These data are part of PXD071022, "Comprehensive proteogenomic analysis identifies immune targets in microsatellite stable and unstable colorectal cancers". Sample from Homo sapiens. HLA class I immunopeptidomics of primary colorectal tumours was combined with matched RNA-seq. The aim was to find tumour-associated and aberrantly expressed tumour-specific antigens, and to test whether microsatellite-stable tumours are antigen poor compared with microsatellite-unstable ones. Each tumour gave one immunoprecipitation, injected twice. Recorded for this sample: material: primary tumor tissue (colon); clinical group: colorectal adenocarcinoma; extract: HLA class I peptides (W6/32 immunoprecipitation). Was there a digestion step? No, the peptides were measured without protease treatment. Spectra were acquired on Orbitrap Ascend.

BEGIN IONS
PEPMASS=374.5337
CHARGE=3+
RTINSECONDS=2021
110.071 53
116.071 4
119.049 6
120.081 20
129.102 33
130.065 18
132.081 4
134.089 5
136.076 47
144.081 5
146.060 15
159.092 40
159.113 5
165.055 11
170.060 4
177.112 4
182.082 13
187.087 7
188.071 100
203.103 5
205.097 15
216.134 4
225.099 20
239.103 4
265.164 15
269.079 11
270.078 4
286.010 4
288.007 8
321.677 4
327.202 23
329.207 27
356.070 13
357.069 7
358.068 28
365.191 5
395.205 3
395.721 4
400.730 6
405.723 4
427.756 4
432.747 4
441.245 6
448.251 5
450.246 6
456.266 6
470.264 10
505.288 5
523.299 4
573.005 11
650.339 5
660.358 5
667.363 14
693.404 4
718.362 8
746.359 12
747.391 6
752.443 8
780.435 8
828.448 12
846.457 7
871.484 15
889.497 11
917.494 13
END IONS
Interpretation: HSAKVHSVAW (firm)
Chemical formula: C51H76N16O13
Cleavages seen: 6 of 9
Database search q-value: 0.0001
Source protein: THO complex subunit 3 (THOC3, Q96J01)
Protein positions: 54-63
Protein's organism: Homo sapiens
Measured neutral mass: 1120.579 Da
Order not fixed by the main ion series: H1-S2, A3-V5
Ion assignments: 110.071 is immonium H | 159.092 is immonium W | 187.087 is y1-H2O | 205.097 is y1 | 225.099 is b2 | 321.677 is b6-H2O²⁺ | 365.191 is b7-H2O²⁺ | 395.205 is internal HSVA | 450.246 is b9-H2O²⁺ | 505.288 is b5-H2O | 523.299 is b5 | 660.358 is b6 | 747.391 is b7 | 828.448 is b8-H2O | 846.457 is b8 | 889.497 is a9 | 917.494 is b9